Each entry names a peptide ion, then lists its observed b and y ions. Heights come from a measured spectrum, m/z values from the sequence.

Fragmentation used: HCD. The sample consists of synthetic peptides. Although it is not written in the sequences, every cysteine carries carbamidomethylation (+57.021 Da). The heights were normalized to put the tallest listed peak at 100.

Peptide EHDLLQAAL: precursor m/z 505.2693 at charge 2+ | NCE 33
(132.102 83) y_1
(203.139 62) y_2
(267.109 22) b_2
(274.176 5) y_3
(304.656 12) b_5++
(368.685 38) b_6++
(382.136 47) b_3
(402.235 1) y_4
(404.203 14) b_7++
(495.220 82) b_4
(608.304 100) b_5
(736.362 78) b_6
(807.400 65) b_7
(878.437 14) b_8

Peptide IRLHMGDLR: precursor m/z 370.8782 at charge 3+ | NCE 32
(175.119 28) y_1
(260.671 9) b_4++
(270.192 16) b_2
(288.203 100) y_2
(354.702 1) b_6++
(364.679 1) y_6++
(383.277 5) b_3
(403.230 4) y_3
(412.216 5) b_7++
(460.251 23) y_4
(499.272 2) y_8++
(520.335 34) b_4
(591.292 17) y_5
(728.351 1) y_6
(823.424 1) b_7

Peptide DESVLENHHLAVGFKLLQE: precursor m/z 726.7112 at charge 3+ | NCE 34
(148.060 7) y_1
(245.077 100) b_2
(276.119 18) y_2
(332.109 53) b_3
(389.203 6) y_3
(431.177 7) b_4
(531.236 13) b_9++
(587.778 7) b_10++
(623.297 14) b_11++
(630.382 4) y_5
(672.831 7) b_12++
(696.393 6) y_12++
(701.341 9) b_13++
(753.415 9) y_13++
(777.451 4) y_6
(817.936 10) y_14++
(834.472 18) y_7
(874.478 28) y_15++
(895.465 4) b_16++
(933.540 7) y_8
(967.528 13) y_17++
(1004.578 13) y_9
(1061.465 6) b_9
(1254.720 4) y_11

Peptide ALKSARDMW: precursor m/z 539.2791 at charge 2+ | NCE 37
(185.128 5) b_2
(205.097 11) y_1
(336.138 2) y_2
(371.714 3) b_7++
(400.255 1) b_4
(437.234 1) b_8++
(447.219 11) y_7++
(503.761 2) y_8++
(607.266 4) y_4
(678.303 16) y_5
(742.421 4) b_7
(765.335 100) y_6
(873.461 2) b_8
(893.430 53) y_7
(1006.514 2) y_8

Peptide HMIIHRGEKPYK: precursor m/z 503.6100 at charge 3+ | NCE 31
(147.113 61) y_1
(269.107 73) b_2
(310.176 12) y_2
(382.191 16) b_3
(394.721 8) b_6++
(407.229 31) y_3
(487.753 8) b_8++
(495.275 7) b_4
(507.778 11) y_8++
(535.324 3) y_4
(551.801 24) b_9++
(564.320 16) y_9++
(600.327 12) b_10++
(620.862 91) y_10++
(681.859 40) b_11++
(686.382 100) y_11++
(721.388 9) y_6
(1014.548 4) y_8
(1102.594 4) b_9

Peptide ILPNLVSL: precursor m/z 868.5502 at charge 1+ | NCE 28
(227.175 3) b_2
(438.271 21) b_4
(551.355 26) b_5
(642.382 100) y_6
(650.424 36) b_6
(737.456 6) b_7
(755.466 5) y_7

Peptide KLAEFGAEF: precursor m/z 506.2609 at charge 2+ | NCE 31
(166.086 100) y_1
(242.186 2) b_2
(295.129 4) y_2
(313.223 5) b_3
(323.682 2) b_6++
(442.266 9) b_4
(589.334 7) b_5
(646.356 23) b_6
(717.393 46) b_7
(846.436 38) b_8